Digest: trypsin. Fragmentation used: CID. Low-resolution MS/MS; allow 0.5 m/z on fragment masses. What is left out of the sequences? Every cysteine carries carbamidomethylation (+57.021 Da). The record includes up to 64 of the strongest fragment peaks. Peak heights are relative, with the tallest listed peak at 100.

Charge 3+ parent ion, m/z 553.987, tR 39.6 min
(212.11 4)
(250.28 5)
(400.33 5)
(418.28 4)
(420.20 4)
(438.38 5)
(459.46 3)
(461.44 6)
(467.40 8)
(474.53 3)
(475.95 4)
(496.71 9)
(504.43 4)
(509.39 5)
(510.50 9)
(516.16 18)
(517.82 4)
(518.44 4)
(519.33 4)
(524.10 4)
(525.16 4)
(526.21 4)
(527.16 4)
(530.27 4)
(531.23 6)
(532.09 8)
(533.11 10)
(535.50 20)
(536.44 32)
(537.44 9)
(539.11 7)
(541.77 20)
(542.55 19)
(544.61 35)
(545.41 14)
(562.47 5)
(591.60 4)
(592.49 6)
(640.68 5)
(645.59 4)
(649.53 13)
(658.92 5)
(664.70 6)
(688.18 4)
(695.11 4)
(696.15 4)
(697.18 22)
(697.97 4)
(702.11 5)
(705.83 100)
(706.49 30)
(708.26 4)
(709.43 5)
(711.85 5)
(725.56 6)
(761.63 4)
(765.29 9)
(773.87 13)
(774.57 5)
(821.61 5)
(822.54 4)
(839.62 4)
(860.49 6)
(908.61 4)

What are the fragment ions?
705.83 (y12++); 541.77 (y9++); 649.53 (y11++); 773.87 (y13++); 461.44 (y4); 725.56 (y6); 562.47 (y5); 250.28 (b2); 839.62 (y7)

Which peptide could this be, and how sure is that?
IK[+8.0142]LNTNENYTGLK[+8.0142]K[+8.0142] (0.99)